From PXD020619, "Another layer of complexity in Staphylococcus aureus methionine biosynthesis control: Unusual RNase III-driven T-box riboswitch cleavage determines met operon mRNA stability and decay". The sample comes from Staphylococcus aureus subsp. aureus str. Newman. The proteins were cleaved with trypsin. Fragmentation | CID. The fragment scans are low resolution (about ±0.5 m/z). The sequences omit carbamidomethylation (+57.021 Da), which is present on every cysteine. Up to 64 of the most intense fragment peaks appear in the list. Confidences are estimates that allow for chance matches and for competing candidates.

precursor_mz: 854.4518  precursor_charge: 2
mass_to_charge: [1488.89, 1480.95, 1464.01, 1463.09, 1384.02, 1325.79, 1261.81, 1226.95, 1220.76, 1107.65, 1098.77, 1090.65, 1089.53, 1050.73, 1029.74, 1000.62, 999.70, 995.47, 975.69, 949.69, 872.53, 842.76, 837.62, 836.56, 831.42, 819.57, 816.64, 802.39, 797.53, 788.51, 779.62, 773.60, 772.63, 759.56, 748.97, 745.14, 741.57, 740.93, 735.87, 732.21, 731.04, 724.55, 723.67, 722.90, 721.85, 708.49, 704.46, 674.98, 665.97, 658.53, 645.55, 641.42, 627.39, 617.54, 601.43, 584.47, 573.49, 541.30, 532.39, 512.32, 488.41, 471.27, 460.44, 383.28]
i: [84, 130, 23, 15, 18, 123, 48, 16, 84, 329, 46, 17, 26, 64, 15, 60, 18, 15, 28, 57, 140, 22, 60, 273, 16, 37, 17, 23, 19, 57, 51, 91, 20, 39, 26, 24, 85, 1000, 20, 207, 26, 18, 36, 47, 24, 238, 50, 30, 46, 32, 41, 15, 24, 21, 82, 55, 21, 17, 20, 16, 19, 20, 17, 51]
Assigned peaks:
m/z 383.28: y3
m/z 708.49: y6
m/z 836.56: y7
m/z 949.69: y8
m/z 1050.73: y9
m/z 1107.65: y10
m/z 1220.76: y11
m/z 1480.95: y13
m/z 740.93: y13(2+)
m/z 601.43: b5
m/z 658.53: b6
m/z 759.56: b7
m/z 872.53: b8
m/z 1000.62: b9
m/z 1325.79: b12
m/z 1488.89: b13
m/z 819.57: y7-NH3
m/z 1089.53: y10-H2O
m/z 732.21: y13-H2O(2+)
m/z 471.27: b4-NH3
m/z 584.47: b5-NH3
m/z 741.57: b7-H2O
m/z 573.49: a5
m/z 837.62: y7 M+1
Candidate: NLPYIGTLKPEVYSN
ID confidence: 99%
Other contenders: nothing close
Calculated mass: 1706.8879 Da
Precursor error: +0.6 ppm
Explained intensity: 75%
Bonds covered: 9 of 14
Organism: Staphylococcus aureus
Order not shown by the fragments: N1-L2, P3-Y4, P10-V12, S14-N15